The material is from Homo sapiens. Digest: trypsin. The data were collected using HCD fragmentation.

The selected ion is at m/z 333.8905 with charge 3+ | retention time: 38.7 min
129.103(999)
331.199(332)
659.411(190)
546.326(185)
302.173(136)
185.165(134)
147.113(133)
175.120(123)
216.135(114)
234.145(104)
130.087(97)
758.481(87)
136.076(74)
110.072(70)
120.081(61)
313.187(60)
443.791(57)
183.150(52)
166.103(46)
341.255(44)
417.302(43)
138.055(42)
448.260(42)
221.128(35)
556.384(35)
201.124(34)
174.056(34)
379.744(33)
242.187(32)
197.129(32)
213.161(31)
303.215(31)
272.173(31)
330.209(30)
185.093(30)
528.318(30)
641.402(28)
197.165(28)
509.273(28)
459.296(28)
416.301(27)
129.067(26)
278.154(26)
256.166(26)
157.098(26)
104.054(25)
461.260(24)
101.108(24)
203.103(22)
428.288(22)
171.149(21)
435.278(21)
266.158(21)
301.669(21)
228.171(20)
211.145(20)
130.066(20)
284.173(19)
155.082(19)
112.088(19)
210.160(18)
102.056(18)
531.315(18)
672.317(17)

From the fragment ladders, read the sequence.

Neutral precursor mass: 998.650 Da, from m/z 333.8905 at charge 3+.

Reading from the C-terminal end, the y series starts at water plus a proton (19.018):
y1 147.113: +128.095 = K
y2 234.145: +87.032 = S
y3 331.199: +97.054 = P
y4 459.296: +128.097 = K
y5 546.326: +87.030 = S
y6 659.411: +113.085 = L/I
y7 758.481: +99.070 = V
Gap from the last y ion to MH+: 241.18 = a gap that fits K + L/I (order open)

In the b series, reading runs from the N-terminus and begins at a proton (1.007):
b2 242.187: +241.180 = a gap that fits K + L/I (order open)
b3 341.255: +99.068 = V

Sequence with mass gaps: <241.180>VLSKPSK. L stands for leucine or isoleucine, which have the same mass.

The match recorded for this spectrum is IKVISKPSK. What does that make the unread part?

- IK: calculated 241.179, observed 241.180
Peptide mass: 998.649 Da (calculated).

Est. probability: 99%
Identified fragments: y1-H2O at 129.103; y3 at 331.199; y6 at 659.411; y5 at 546.326; y1 at 147.113; y2-H2O at 216.135; y2 at 234.145; y1-NH3 at 130.087; y7 at 758.481; y3-H2O at 313.187; y8 2+ at 443.791; y3 2+ at 166.103; b3 at 341.255; y7 2+ at 379.744; b2 at 242.187; y6 2+ at 330.209; y5-H2O at 528.318; y6-H2O at 641.402; y4 at 459.296; y3-H2O 2+ at 157.098; imm(K) at 101.108; int KVIS at 428.288; y8-NH3 2+ at 435.278